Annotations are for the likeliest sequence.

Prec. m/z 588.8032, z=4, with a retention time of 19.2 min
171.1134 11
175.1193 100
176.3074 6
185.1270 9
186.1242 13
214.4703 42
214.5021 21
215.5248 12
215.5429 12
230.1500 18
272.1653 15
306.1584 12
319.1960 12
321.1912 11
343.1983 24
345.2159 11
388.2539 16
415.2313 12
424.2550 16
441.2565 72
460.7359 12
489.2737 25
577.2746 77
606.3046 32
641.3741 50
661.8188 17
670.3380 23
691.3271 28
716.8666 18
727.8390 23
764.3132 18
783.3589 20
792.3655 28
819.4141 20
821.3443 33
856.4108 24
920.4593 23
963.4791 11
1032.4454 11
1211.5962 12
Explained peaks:
| m/z | ion |
|---|---|
| 345.22 | y3 +PTK |
| 489.27 | y5 +SG |
| 691.33 | y7 +DS |
| 819.41 | y8 +K |
| 920.46 | y9 +T |
| 460.74 | y9 2+ |
| 1211.60 | y12 +PGH |
| 606.30 | y12 2+ |
| 670.34 | y13 2+ +Q |
| 727.84 | y14 2+ +D |
| 792.37 | y15 2+ +E |
| 856.41 | y16 2+ +K |
| 441.26 | b4 |
| 641.37 | b6 +VT |
| 321.19 | b6 2+ |
| 716.87 | b13 2+ |
| 230.15 | y2-H2O |
| 661.82 | y13-NH3 2+ |
| 783.36 | y15-H2O 2+ |
| 171.11 | int(VA) |
Leading candidate: RVANVTKEDQPGHTKDSSGPTK
Certainty: 99%
PTMs: none | Formula: C97H162N32O36 | Theoretical neutral mass: 2351.1829 Da | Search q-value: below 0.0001 | Order not shown by the fragments: R1-N4, V5-T6, P11-H13, D16-S17, S18-G19, P20-K22

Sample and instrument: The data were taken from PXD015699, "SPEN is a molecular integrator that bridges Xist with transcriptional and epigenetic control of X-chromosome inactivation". Taxon: Mus musculus. Conditions of this sample: material: nuclear extract; extract: GFP-trap immunoprecipitate. The digest was prepared with trypsin. Note that the data were acquired on Q Exactive HF-X with HCD fragmentation.